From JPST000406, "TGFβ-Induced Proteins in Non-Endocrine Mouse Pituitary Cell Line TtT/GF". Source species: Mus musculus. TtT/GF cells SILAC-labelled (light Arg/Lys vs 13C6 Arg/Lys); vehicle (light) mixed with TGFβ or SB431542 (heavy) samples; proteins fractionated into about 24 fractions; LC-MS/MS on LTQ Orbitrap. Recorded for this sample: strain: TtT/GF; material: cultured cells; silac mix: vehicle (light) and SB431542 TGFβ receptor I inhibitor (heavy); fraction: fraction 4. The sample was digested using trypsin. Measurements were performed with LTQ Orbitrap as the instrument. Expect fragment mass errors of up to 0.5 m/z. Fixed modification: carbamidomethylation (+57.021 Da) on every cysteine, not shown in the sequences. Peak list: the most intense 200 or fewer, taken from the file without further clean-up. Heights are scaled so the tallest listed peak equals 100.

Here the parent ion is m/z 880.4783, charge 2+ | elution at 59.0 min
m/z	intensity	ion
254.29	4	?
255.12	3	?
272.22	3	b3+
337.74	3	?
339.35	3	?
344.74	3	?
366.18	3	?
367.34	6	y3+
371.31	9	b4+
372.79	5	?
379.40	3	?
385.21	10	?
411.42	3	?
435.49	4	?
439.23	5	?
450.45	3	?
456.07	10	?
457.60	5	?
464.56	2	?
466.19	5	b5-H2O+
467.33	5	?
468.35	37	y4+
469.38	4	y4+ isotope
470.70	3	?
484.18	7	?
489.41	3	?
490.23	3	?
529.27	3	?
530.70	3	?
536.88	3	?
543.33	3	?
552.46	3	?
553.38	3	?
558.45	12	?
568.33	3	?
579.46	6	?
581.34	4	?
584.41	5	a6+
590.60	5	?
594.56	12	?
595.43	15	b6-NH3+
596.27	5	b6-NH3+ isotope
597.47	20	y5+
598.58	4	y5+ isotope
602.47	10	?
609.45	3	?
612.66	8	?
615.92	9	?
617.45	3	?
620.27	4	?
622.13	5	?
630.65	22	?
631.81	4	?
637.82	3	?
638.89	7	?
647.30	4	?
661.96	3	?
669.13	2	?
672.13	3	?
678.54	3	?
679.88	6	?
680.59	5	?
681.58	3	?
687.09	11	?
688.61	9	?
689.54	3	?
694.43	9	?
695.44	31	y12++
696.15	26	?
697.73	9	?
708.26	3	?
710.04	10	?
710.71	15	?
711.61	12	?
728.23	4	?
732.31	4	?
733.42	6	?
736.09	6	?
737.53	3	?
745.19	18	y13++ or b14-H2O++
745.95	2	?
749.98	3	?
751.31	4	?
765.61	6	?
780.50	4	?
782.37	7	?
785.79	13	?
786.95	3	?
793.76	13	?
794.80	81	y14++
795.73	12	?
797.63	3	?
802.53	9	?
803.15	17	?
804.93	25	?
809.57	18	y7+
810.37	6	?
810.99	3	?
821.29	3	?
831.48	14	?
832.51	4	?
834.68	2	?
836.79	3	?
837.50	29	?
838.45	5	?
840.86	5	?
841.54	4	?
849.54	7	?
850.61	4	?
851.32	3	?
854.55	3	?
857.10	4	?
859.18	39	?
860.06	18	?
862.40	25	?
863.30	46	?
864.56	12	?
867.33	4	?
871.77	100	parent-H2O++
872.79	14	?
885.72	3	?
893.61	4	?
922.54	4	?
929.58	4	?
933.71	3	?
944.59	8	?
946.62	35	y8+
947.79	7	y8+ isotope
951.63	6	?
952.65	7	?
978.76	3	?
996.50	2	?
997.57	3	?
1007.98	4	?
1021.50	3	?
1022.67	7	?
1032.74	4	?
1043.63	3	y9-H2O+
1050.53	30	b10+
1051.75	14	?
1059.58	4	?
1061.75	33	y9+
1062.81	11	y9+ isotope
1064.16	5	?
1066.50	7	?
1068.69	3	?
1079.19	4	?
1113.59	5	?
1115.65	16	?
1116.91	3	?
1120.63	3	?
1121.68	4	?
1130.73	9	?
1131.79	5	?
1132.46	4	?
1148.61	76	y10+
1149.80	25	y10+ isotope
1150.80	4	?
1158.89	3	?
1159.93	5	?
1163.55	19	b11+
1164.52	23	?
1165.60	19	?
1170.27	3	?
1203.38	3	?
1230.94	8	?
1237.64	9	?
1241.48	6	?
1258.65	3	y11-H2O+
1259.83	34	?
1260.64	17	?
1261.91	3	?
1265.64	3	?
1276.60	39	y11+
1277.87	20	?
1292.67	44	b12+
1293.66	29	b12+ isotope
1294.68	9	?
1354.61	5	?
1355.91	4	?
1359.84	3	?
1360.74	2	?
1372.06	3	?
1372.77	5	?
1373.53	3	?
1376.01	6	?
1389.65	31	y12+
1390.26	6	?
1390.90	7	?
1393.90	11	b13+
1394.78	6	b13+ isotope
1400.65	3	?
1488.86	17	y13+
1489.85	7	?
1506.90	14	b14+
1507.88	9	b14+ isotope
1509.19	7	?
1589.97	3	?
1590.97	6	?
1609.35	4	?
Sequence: GDVVLQSDHVIETLTK(+6.02)
Probability correct: 99%
Formula: C70[13C]6H128N20O27
Calculated mass: 1758.9459 Da
Matched intensity: 41%
Bonds covered: 13 of 15
From protein: Unconventional myosin-Ic (Myo1c, Q9WTI7)
Neutral mass: 1758.942 Da